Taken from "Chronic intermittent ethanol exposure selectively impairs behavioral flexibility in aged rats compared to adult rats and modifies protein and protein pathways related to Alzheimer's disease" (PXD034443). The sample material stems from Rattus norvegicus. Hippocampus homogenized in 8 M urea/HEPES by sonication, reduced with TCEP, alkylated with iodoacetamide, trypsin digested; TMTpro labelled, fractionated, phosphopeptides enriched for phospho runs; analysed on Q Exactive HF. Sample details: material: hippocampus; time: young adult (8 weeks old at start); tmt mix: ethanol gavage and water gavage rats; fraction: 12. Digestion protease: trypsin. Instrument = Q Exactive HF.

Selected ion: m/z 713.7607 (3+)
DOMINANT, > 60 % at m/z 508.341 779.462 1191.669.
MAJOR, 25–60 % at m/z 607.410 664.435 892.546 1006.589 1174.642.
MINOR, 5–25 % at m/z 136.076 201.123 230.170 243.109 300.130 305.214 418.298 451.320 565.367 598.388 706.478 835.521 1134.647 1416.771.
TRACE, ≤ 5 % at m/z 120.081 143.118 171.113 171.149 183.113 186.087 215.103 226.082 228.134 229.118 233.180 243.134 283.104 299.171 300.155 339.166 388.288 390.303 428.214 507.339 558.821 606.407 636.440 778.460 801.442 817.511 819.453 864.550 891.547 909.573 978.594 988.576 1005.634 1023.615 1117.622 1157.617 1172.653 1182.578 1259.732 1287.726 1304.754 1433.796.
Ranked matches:
  [TMTpro]-LFVDINQGLEVVGK[TMTpro] - 99%
Mods: a TMTpro tag on the N-terminus and a TMTpro tag on K14
Chemical formula: C86[13C]14H165N19[15N]4O27
Calculated mass: 2138.2596 Da
Precursor error: +0.3 ppm
Intensity explained: 89%
Backbone bonds with an ion: 13 of 13
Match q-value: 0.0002
Peaks accounted for: 451.320 y1+, 508.341 y2+, 607.410 y3+, 706.478 y4+, 835.521 y5+, 1005.634 y7+, 418.298 b1+, 565.367 b2+, 664.435 b3+, 779.462 b4+, 892.546 b5+, 1006.589 b6+, 1134.647 b7+, 1191.669 b8+, 1304.754 b9+, 1433.796 b10+, 817.511 y5-H2O+, 988.576 b6-H2O+, 1117.622 b7-NH3+, 1174.642 b8-NH3+, 1287.726 b9-NH3+, 1416.771 b10-NH3+, 390.303 a1+, 636.440 a3+, 864.550 a5+, 978.594 a6+, 143.118 internal GL-CO, 171.113 internal GL, 186.087 internal QG, 201.123 internal DI-CO, 215.103 internal VD, 228.134 internal IN, 229.118 internal DI, 243.109 internal NQ, 243.134 internal LE, 299.171 internal QGL, 300.130 internal NQG, 300.155 internal GLE, 428.214 internal QGLE, 120.081 Imm-F, 305.214 tag ion